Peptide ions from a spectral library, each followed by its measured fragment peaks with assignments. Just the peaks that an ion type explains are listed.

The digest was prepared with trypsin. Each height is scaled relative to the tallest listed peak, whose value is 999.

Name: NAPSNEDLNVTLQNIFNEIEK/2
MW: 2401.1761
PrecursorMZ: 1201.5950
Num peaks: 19
244.09 33 int NE
283.14 50 b3
299.14 53 int PSN
353.15 46 b4-NH3
428.18 99 int PSNE
543.20 271 int PSNED
632.32 165 y5
779.39 274 y6
1006.51 208 y8
1100.54 45 y19-NH3++
1117.55 45 y9-NH3
1134.58 65 y9
1247.66 130 y10
1348.72 999 y11
1447.77 223 y12
1561.83 483 y13
1674.91 78 y14
1789.94 51 y15
2217.09 248 y19
Probability correct: 99%

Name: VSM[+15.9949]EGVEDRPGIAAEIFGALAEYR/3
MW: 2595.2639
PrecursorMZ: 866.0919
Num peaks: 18
86.10 154 Imm-L/I
500.25 123 int VEDR
502.20 193 b5-H2O
651.36 184 y5
722.39 450 y6
779.39 999 y7
924.97 155 y17++
926.47 688 y8
989.50 377 y18++
1019.45 184 b9
1039.06 171 y19++
1039.54 371 y9
1067.53 246 y20++
1132.09 192 y21++
1168.59 131 y10
1239.63 123 y11
1286.62 184 b12
1357.64 132 b13
Probability correct: 99%

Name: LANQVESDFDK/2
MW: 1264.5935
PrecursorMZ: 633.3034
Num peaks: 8
409.21 999 y3
524.24 539 y4
611.27 618 y5
722.29 692 y6-H2O
740.30 504 y6
839.38 770 y7
949.44 155 y8-H2O
950.42 154 y8-NH3
Probability correct: 99%